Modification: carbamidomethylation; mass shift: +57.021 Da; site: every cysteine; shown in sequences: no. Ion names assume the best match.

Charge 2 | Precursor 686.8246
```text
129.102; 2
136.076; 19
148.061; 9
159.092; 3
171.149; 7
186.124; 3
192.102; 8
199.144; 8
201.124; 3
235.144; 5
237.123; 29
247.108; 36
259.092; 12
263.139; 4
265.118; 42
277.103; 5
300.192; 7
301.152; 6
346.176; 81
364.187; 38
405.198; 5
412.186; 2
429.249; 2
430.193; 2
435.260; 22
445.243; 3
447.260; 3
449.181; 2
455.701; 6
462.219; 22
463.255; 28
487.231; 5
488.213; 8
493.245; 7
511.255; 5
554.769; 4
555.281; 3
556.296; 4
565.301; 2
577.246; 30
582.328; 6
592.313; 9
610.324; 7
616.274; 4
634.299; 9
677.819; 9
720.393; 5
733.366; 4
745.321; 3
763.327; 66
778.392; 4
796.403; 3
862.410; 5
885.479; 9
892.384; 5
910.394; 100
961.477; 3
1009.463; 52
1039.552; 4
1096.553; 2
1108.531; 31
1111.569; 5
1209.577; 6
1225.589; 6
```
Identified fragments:
148.061 y1 +E
277.103 y2 +E
405.198 y3 +K
462.219 y4 +G
577.246 y5 +D
763.327 y6 +W
910.394 y7 +F
455.701 y7++
1009.463 y8 +V
1108.531 y9 +V
554.769 y9++
1209.577 y10 +T
265.118 b2 +YT
364.187 b3 +V
463.255 b4 +V
610.324 b5 +F
796.403 b6 +W
1096.553 b9 +DGK
1225.589 b10 +E
259.092 y2-H2O
745.321 y6-H2O
892.384 y7-H2O
247.108 b2-H2O
346.176 b3-H2O
445.243 b4-H2O
592.313 b5-H2O
778.392 b6-H2O
237.123 a2
435.260 a4
582.328 a5
677.819 precursor-H2O++
171.149 int VV-CO
186.124 int GK
199.144 int VV
201.124 int TV
300.192 int TVV
301.152 int DGK
430.193 int DGKE
447.260 int TVVF
449.181 int FWD
487.231 int WDGK
136.076 Y immonium
159.092 W immonium
Candidate: YTVVFWDGKEE - confident
Modifications: none | Elemental formula: C65H89N13O20 | Share of listed intensity explained: 88% | Bonds covered: 10 of 10 | Neutral mass: 1371.635 Da | Stretches of unproven order: none

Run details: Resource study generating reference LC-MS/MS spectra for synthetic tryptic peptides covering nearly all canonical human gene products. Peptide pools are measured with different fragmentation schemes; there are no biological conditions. MS/MS fragmentation: HCD. The peptides are synthetic standards.